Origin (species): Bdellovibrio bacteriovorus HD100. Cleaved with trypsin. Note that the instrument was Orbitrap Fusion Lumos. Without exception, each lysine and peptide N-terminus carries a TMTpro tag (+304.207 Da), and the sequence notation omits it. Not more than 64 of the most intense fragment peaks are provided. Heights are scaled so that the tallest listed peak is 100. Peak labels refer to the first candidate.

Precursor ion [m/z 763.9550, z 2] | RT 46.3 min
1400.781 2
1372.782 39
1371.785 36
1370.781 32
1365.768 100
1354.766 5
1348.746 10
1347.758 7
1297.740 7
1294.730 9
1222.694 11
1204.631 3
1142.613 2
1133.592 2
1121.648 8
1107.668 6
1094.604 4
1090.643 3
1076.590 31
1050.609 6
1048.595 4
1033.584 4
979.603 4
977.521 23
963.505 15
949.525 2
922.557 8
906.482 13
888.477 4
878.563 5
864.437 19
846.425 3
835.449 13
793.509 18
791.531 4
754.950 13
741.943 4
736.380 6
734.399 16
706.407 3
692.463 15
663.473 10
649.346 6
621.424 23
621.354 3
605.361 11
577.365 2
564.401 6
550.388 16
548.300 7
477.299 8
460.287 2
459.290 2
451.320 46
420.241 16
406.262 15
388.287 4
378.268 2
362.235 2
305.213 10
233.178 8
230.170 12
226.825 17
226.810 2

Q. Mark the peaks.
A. 451.320: y1 | 564.401: y2 | 621.424: y3 | 692.463: y4 | 793.509: y5 | 922.557: y6 | 1050.609: y7 | 1121.648: y8 | 406.262: b1 | 477.299: b2 | 605.361: b3 | 734.399: b4 | 835.449: b5 | 906.482: b6 | 963.505: b7 | 1076.590: b8 | 1033.584: y7-NH3 | 459.290: b2-H2O | 888.477: b6-H2O | 378.268: a1 | 577.365: a3 | 706.407: a4 | 1048.595: a8 | 754.950: precursor-H2O^2+ | 305.213: whole tag

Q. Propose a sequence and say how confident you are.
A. TAQETAGLK
Posterior probability: 99%
Likely also present: DQTSQIVK, 2+, precursor 763.96. Ions: 548.300: b2 | 550.388: y2 | 649.346: b3 | 663.473: y3 | 736.380: b4 | 791.531: y4 | 864.437: b5 | 878.563: y5 | 977.521: b6 | 1107.668: y7